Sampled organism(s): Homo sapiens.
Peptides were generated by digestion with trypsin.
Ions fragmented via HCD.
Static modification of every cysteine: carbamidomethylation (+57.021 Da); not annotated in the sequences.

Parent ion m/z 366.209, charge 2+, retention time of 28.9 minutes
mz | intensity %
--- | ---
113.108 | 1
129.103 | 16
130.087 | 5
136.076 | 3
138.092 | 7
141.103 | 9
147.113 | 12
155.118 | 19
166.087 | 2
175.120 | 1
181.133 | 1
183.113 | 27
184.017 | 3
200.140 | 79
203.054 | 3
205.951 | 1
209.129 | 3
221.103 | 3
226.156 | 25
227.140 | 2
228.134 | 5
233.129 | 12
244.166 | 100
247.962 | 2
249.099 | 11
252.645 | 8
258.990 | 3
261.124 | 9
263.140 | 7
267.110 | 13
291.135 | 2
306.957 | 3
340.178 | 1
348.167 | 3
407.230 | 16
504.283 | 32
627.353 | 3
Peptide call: NLPYPK - moderate; NIPYPK - very low
Neutral mass: 730.403 Da
Fragment annotation under the best match:
| m/z | ion |
|---|---|
| 129.103 | y1-H2O |
| 130.087 | y1-NH3 |
| 136.076 | immonium Y |
| 147.113 | y1 |
| 200.140 | a2 |
| 226.156 | y2-H2O |
| 227.140 | y2-NH3 |
| 228.134 | b2 |
| 233.129 | PY-CO internal |
| 244.166 | y2 |
| 252.645 | y4²⁺ |
| 261.124 | PY internal |
| 407.230 | y3 |
| 504.283 | y4 |